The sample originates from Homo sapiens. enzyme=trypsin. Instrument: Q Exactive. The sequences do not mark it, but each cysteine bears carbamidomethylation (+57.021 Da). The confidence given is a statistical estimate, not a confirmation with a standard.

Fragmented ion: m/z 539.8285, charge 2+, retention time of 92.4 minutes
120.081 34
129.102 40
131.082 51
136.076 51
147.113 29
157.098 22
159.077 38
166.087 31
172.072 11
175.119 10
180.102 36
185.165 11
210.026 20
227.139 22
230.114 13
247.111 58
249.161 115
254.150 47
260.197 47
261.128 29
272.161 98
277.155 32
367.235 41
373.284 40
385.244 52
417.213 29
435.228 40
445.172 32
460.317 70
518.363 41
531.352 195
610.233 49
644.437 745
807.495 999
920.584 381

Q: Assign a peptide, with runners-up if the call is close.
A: SALYLASLIK
Est. probability: 0.99
Other possibilities: none close

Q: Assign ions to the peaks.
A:
| m/z | ion |
|---|---|
| 129.102 | y1-H2O |
| 131.082 | a2 |
| 136.076 | Imm-Y |
| 147.113 | y1 |
| 159.077 | b2 |
| 249.161 | int. LY-CO |
| 254.150 | b3-H2O |
| 260.197 | y2 |
| 272.161 | b3 |
| 277.155 | int. LY |
| 373.284 | y3 |
| 385.244 | int. LASL |
| 417.213 | b4-H2O |
| 435.228 | b4 |
| 460.317 | y4 |
| 531.352 | y5 |
| 644.437 | y6 |
| 807.495 | y7 |
| 920.584 | y8 |

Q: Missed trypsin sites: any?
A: No missed sites.

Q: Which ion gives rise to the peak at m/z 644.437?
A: The ion y6 gives the peak at m/z 644.437; it corresponds to the last 6 residues (LASLIK), charge 1+.

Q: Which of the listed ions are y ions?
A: y1, y2, y3, y4, y5, y6, y7 and y8.

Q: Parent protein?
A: Aldehyde dehydrogenase X, mitochondrial (ALDH1B1, P30837), residues 217 to 226.